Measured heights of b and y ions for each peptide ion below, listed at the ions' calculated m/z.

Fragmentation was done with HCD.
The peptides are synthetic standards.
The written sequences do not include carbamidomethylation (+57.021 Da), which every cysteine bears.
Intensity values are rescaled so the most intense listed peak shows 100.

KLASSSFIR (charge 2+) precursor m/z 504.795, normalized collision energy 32
175.119	9	y1
242.186	7	b2
313.223	3	b3
435.271	1	y3
487.287	2	b5
522.303	4	y4
609.336	8	y5
696.367	26	y6
721.388	2	b7
767.405	100	y7
880.489	52	y8

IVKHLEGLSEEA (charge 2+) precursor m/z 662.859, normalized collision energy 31
213.160	30	b2
219.098	32	y2
348.140	10	y3
435.172	20	y4
445.777	12	b8^2
478.314	9	b4
489.293	17	b9^2
553.814	62	b10^2
591.398	23	b5
606.317	10	y11^2
618.335	100	b11^2
720.440	30	b6
777.462	12	b7
890.546	65	b8
977.578	31	b9
984.463	9	y9
1106.620	48	b10
1112.558	30	y10

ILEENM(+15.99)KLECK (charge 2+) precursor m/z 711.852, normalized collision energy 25
147.113	14	y1
227.175	58	b2
307.143	71	y2
356.218	16	b3
436.186	20	y3
469.725	4	y7^2
485.261	8	b4
534.247	19	y8^2
549.270	19	y4
598.768	100	y9^2
638.799	4	b10^2
655.310	84	y10^2
677.365	13	y5
746.339	4	b6
824.400	8	y6
874.434	11	b7
938.443	22	y7
987.518	14	b8
1067.486	24	y8
1116.561	32	b9
1196.529	58	y9
1276.591	8	b10
1309.613	4	y10

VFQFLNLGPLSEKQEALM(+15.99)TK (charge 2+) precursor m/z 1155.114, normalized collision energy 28
247.144	9	b2
248.160	6	y2
375.203	59	b3
395.196	32	y3
508.280	26	y4
522.271	35	b4
579.317	21	y5
635.355	29	b5
708.360	18	y6
749.398	38	b6
836.418	9	y7
837.940	26	y15^2
862.482	65	b7
894.482	24	y16^2
919.504	18	b8
964.513	15	y8
968.016	38	y17^2
1032.046	29	y18^2
1093.556	9	y9
1105.580	18	y19^2
1180.588	21	y10
1390.725	59	y12
1447.746	100	y13
1560.830	21	y14
1674.873	21	y15

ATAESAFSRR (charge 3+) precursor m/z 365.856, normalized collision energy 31
173.092	43	b2
175.119	33	y1
283.164	6	y4^2
318.682	8	y5^2
362.198	60	y6^2
426.720	40	y7^2
462.238	100	y8^2
512.762	33	y9^2
565.320	8	y4
636.358	3	y5
723.390	8	y6
852.432	2	y7

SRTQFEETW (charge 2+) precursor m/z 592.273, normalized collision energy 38
205.097	95	y1
244.140	9	b2
306.145	45	y2
345.188	11	b3
473.247	31	b4
620.315	35	b5
749.358	82	b6
878.400	100	b7
979.448	21	b8

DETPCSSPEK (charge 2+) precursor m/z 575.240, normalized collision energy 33
147.113	8	y1
245.077	68	b2
346.124	14	b3
354.155	1	y6^2
373.208	18	y3
402.681	64	y7^2
453.205	23	y8^2
460.240	7	y4
547.272	12	y5
707.303	15	y6
804.356	100	y7
905.403	25	y8

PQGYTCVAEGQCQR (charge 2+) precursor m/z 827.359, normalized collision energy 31
175.119	13	y1
226.119	95	b2
283.140	49	b3
303.178	6	y2
446.203	30	b4
463.208	13	y3
547.251	7	b5
591.267	6	y4
604.761	3	y10^2
648.288	64	y5
707.282	8	b6
777.331	41	y6
778.833	5	y13^2
806.350	10	b7
848.368	100	y7
877.387	7	b8
947.436	37	y8
1006.430	5	b9
1107.467	49	y9
1191.510	2	b11
1208.515	73	y10
1371.578	17	y11
1428.599	91	y12
1556.658	4	y13

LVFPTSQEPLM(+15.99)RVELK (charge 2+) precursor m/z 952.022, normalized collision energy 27
147.113	3	y1
213.160	26	b2
260.197	12	y2
360.228	7	b3
389.239	4	y3
457.281	1	b4
488.308	2	y4
558.329	1	b5
644.409	3	y5
645.361	1	b6
673.361	4	y11^2
708.371	2	b12^2
723.885	2	y12^2
772.411	100	y13^2
791.444	2	y6
822.427	5	b14^2
845.945	81	y14^2
878.969	4	b15^2
895.479	5	y15^2
902.462	7	b8
1001.581	17	y8
1112.599	1	b10
1130.624	5	y9
1258.682	3	y10
1259.634	2	b11
1345.714	4	y11
1446.762	3	y12
1514.804	2	b13
1543.815	15	y13
1643.846	4	b14
1690.883	3	y14

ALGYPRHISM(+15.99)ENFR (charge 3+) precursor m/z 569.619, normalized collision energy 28
185.128	11	b2
242.150	7	b3
398.217	3	b7^2
436.230	1	y3
498.275	2	b9^2
565.273	2	y4
603.296	2	y9^2
651.822	47	y10^2
733.354	7	y11^2
761.865	100	y12^2
795.426	4	b7
799.340	6	y6
818.407	5	y13^2

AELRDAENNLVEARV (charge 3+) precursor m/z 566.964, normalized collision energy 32
201.087	10	b2
274.187	2	y2
287.171	2	y5^2
345.224	26	y3
393.193	2	b7^2
450.215	6	b8^2
470.272	3	b4
474.267	83	y4
507.236	16	b9^2
563.778	7	b10^2
573.336	100	y5
585.299	6	b5
656.336	6	b6
686.420	13	y6
749.902	4	y13^2
785.379	17	b7
800.462	4	y7
814.424	1	y14^2
899.422	19	b8
1013.465	35	b9
1126.549	5	b10